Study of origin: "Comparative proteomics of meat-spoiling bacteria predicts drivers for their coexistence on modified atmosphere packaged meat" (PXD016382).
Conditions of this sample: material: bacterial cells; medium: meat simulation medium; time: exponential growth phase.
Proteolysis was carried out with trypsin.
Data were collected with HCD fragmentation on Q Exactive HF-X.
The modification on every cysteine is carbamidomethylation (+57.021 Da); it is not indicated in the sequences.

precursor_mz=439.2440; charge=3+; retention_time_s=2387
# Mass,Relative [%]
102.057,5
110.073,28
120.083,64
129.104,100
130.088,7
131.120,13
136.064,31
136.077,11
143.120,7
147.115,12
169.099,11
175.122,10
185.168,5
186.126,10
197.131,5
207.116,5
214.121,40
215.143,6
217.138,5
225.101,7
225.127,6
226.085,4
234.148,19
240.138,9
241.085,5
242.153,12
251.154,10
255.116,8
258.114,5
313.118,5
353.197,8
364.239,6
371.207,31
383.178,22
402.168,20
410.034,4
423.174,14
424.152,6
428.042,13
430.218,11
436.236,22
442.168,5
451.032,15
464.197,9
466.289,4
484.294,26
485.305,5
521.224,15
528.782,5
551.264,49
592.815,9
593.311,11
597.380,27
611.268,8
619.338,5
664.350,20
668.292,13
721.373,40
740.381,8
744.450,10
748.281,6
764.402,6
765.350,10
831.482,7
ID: IQENSFLLHSK
Probability correct: 0.99
Elemental formula: C59H94N16O18
Theoretical neutral mass: 1314.6932 Da
Error: +12.9 ppm
Intensity explained: 42%
Bonds covered: 8 of 10
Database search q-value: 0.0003
Protein match: Mga helix-turn-helix domain-containing protein (CKN69_03210, A0A7Z8D0V1)
Precursor neutral mass: 1314.710 Da
Order not fixed by the main ion series: I1-Q2, E3-N4
Assignments: immonium E at 102.057, immonium H at 110.073, immonium F at 120.083, y1-18 at 129.104, y1-17 at 130.088, y1 at 147.115, b2-17 at 225.127, y2 at 234.148, b2 at 242.153, y3-18 at 353.197, LLH internal at 364.239, y3 at 371.207, y4 at 484.294, y9-18(2+) at 528.782, y10-18(2+) at 592.815, y10-17(2+) at 593.311, y5 at 597.380, y6 at 744.450, y7 at 831.482